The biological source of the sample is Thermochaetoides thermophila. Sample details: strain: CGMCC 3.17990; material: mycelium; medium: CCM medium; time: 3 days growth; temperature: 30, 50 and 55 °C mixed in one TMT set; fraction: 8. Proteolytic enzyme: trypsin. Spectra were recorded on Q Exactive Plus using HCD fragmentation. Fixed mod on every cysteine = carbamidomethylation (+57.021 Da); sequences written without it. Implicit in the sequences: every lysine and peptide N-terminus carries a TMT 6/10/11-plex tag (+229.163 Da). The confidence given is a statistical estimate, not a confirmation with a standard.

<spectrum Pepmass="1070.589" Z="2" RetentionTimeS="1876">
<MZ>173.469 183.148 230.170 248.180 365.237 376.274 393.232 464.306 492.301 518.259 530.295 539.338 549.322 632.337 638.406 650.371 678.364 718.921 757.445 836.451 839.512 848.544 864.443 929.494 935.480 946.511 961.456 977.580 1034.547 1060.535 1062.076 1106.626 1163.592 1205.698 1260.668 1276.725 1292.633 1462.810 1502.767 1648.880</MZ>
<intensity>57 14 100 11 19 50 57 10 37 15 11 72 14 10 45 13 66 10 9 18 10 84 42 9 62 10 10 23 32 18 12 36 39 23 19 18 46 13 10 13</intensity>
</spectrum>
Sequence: YVGEWAVEEPIVYK
ID confidence: 99%
Elemental formula: C97[13C]8H156N18[15N]2O27; Explained intensity: 82%; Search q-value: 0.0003; Measured neutral mass: 2139.163 Da; Order taken from the database: P10-I11
Fragment matches: intact tag at 230.170; a1 at 365.237; y1 at 376.274; b1 at 393.232; a2 at 464.306; b2 at 492.301; y2 at 539.338; b3 at 549.322; y3 at 638.406; a4 at 650.371; b4 at 678.364; a5 at 836.451; y5 at 848.544; b5 at 864.443; b6 at 935.480; y6 at 977.580; b7 at 1034.547; prec-NH3++ at 1062.076; y7 at 1106.626; b8 at 1163.592; y8 at 1205.698; y9 at 1276.725; b9 at 1292.633; y10 at 1462.810; b11 at 1502.767; y12 at 1648.880